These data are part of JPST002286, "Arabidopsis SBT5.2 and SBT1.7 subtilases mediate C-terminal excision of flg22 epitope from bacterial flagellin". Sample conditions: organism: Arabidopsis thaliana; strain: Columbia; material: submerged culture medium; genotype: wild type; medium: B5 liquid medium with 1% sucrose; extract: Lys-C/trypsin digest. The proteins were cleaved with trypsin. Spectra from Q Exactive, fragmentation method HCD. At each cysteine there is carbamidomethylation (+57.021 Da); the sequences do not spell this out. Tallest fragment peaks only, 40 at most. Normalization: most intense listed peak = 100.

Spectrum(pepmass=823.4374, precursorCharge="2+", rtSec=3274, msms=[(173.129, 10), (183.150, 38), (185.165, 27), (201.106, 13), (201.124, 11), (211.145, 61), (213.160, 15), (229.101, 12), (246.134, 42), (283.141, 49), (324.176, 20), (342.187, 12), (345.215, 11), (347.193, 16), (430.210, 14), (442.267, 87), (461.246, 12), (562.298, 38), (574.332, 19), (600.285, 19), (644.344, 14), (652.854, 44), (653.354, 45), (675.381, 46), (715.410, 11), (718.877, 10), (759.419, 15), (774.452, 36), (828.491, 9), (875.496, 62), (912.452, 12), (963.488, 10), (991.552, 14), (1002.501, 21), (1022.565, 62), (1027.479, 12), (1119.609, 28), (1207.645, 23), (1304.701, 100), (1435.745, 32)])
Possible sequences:
#1 LPMPGQFTVITAQSR 99%
Modifications: none
Theoretical neutral mass: 1644.8658 Da
Explained intensity: 70%
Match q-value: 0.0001
Stretches of unproven order: L1-P2, G5-Q6, A12-R15
Assignments:
ion	m/z
y4	461.246
y5 +T	562.298
y6 +I	675.381
y7 +V	774.452
y8 +T	875.496
y9 +F	1022.565
y11 +GQ	1207.645
y12 +P	1304.701
y12²⁺	652.854
y13 +M	1435.745
b2 +LP	211.145
b3 +M	342.187
y12-NH3²⁺	644.344
b3-H2O	324.176
a2	183.150
int TV-CO	173.129
int VI-CO	185.165
int PM-CO	201.106
int TV	201.124
int VI	213.160
int PM	229.101
int PGQ	283.141
int PGQF	430.210
y12²⁺ M+1	653.354